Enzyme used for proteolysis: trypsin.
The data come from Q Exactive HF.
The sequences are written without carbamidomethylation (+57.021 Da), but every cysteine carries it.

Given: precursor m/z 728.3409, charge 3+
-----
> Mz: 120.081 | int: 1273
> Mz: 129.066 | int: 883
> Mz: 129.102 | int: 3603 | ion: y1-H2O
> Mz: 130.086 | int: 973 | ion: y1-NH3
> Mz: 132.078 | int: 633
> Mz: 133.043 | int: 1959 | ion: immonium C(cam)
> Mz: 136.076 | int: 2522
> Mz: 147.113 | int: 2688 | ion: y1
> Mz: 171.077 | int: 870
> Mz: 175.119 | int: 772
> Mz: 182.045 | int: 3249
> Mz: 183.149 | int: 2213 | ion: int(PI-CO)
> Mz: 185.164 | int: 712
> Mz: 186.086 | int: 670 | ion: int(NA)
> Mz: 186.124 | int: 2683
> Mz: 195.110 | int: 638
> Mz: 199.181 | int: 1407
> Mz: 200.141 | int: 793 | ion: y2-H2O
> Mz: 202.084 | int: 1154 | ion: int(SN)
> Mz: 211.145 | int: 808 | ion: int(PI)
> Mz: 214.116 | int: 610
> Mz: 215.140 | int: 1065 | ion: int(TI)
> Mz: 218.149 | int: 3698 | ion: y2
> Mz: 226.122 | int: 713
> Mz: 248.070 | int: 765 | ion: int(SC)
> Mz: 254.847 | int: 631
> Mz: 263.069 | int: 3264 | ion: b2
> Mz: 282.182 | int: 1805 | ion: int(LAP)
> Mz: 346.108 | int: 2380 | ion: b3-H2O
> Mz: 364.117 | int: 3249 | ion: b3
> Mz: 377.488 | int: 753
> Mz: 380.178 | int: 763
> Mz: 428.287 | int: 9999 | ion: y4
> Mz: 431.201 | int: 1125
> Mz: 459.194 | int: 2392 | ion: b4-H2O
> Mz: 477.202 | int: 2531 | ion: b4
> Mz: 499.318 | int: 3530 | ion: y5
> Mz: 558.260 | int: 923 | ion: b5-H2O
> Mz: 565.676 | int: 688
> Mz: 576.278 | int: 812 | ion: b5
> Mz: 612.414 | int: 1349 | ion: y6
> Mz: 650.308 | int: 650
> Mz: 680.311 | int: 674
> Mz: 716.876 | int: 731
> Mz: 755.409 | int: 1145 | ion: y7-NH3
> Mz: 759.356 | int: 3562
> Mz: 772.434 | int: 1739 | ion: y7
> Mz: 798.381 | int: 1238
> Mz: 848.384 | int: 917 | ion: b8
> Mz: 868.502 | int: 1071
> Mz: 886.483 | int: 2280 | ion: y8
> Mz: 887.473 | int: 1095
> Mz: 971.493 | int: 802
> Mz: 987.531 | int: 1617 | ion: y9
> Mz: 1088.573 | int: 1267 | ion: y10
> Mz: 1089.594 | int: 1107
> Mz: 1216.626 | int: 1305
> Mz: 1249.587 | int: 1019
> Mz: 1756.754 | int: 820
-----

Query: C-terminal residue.
Lysine, written K.

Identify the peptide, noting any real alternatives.
DM[Oxidation]TIVSNASCTTNCLAPIAK
How sure: 0.99

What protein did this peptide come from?
Glyceraldehyde-3-phosphate dehydrogenase (GAPDH, A0A4Y5WRP7), residues 93 to 112.

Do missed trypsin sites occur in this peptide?
Missed cleavages: none.

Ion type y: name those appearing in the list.
y1, y2, y4, y5, y6, y7, y8, y9 and y10.

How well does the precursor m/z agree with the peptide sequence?
With a calculated m/z of 728.3429, the error comes to -2.7 ppm.